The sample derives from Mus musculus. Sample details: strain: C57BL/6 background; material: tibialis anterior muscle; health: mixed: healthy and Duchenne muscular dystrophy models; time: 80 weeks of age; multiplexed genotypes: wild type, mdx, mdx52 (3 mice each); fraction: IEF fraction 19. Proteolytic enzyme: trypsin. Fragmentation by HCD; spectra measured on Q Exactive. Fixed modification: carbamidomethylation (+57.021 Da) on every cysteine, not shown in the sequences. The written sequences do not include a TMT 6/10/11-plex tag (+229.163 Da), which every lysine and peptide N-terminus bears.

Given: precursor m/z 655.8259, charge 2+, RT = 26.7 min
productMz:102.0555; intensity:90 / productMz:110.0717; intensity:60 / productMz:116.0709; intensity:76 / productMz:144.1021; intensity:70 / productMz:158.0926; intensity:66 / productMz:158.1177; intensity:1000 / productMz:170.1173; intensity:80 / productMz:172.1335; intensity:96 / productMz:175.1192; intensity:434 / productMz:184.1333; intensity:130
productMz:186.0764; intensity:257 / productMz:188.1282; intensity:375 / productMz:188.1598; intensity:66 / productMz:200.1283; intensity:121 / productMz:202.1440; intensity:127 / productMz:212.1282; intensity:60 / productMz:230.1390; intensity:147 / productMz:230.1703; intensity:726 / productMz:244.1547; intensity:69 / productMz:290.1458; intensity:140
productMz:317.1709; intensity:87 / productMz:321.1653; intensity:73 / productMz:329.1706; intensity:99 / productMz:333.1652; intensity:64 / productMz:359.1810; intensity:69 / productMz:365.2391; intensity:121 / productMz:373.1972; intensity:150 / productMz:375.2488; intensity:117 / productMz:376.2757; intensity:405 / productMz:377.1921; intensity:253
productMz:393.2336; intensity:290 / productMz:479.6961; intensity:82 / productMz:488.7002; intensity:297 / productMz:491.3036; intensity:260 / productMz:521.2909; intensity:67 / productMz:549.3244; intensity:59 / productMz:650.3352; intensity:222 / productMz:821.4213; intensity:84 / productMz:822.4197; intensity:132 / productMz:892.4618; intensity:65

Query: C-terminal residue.
R (arginine).

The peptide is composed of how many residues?
8 residues in total.

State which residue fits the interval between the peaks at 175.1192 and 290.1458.
Peak-to-peak difference 115.0266; matches aspartate (D), residue mass 115.0269.

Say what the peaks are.
102.0555 immonium E; 158.0926 y1-NH3; 175.1192 y1; 230.1703 tag ion; 290.1458 y2; 365.2391 a1; 393.2336 b1; 521.2909 b2; 650.3352 b3; 892.4618 b5

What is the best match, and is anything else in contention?
  YQEIEEDR (99%)

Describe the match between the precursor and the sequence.
Calc. m/z 655.8249, error +1.5 ppm.

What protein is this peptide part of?
Coiled-coil domain-containing protein 9 (Ccdc9, Q8VC31), residues 35 to 42; it is shared, with other genes numbering 1.

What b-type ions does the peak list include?
b1, b2, b3 and b5.